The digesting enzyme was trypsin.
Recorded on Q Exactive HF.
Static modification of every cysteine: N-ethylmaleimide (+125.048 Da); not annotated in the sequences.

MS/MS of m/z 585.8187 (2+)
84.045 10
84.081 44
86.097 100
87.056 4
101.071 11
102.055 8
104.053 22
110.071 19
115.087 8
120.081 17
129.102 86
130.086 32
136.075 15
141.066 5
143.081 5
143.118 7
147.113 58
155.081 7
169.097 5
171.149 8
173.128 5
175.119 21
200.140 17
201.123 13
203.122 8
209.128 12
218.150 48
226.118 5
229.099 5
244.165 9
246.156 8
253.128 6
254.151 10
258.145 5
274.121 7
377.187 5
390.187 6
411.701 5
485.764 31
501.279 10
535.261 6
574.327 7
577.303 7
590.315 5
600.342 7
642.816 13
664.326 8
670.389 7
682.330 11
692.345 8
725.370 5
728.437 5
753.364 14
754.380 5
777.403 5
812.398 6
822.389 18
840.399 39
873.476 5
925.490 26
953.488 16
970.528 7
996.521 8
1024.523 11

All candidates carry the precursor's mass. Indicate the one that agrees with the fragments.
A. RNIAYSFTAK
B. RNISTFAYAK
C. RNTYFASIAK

C, i.e. RNTYFASIAK.

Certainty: very high
Assignments: 84.081 imm. K-NH3, 86.097 imm. L/I, 87.056 imm. N, 120.081 imm. F, 129.102 y1-H2O+, 130.086 y1-NH3+, 136.075 imm. Y, 147.113 y1+, 200.140 y2-H2O+, 201.123 y2-NH3+, 218.150 y2+, 377.187 b6++, 411.701 b7-H2O++, 535.261 b4+, 577.303 precursor-NH3++, 664.326 b5-H2O+, 682.330 b5+, 725.370 a6+, 753.364 b6+, 822.389 b7-H2O+, 840.399 b7+, 925.490 a8+, 953.488 b8+, 996.521 y9-H2O+, 1024.523 b9+